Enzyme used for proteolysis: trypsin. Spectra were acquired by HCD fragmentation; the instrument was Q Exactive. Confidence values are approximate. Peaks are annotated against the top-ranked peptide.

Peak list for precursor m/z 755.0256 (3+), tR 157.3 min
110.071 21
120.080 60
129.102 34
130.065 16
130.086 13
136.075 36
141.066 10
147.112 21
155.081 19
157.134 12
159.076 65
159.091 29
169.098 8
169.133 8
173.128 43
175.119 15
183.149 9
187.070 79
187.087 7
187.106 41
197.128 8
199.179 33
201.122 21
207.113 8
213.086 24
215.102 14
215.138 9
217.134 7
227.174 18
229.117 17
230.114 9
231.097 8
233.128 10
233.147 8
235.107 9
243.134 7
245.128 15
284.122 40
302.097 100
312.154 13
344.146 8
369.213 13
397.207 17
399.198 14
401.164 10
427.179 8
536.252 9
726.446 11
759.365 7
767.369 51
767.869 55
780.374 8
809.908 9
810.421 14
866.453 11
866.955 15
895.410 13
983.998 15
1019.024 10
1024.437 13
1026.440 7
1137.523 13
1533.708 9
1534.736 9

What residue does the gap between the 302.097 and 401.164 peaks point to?
Delta = 99.067; match: valine (V) (residue mass 99.068).

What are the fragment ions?
y1 +K 147.112, y3 +HD 399.198, y4 +H 536.252, y6 +LM 780.374, y7 +D 895.410, y8 +E 1024.437, y9 +L 1137.523, y13 1533.708, y13^2+ 767.369, b2 +DA 187.070, b3 +D 302.097, b4 +V 401.164, y1-H2O 129.102, y1-NH3 130.086, a2 159.076, int PGE 284.122, int DVE 344.146, int PGEI 397.207, imm H 110.071, y13^2+ iso1 767.869

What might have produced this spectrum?
DADVETVPGEILEDLMHHDK
Conf.: firm

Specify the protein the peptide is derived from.
Anp1 protein (DASC09_046970, A0AAV5QSJ7, Saccharomycopsis crataegensis), residues 196 to 215.

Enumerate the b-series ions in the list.
b2, b3 and b4.

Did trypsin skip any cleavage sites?
No missed sites.

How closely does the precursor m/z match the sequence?
Theory gives m/z 755.0231; the error is then +3.3 ppm.